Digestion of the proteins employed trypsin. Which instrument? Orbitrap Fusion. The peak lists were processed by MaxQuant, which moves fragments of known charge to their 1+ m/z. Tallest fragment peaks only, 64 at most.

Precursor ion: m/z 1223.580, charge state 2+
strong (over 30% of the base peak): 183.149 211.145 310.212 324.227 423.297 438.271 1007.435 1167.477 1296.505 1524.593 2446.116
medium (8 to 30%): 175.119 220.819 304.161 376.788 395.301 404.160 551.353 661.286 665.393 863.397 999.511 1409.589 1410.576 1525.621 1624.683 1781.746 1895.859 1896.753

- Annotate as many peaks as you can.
  175.12 is y1 | 183.15 is a2 | 211.15 is b2 | 304.16 is y2 | 310.21 is PLV internal | 324.23 is b3 | 395.30 is a4 | 423.30 is b4 | 438.27 is PLVQ internal | 551.35 is b5 | 661.29 is y5 | 665.39 is b6 | 863.40 is y7 | 1007.44 is y9 | 1167.48 is y10 | 1296.51 is y11 | 1409.59 is y12 | 1524.59 is y13 | 1781.75 is y16

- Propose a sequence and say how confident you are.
    IPLVQNGTVDIEC(+57.02)GSTTNNEER, probability 0.99

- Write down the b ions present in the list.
  b2, b3, b4, b5 and b6.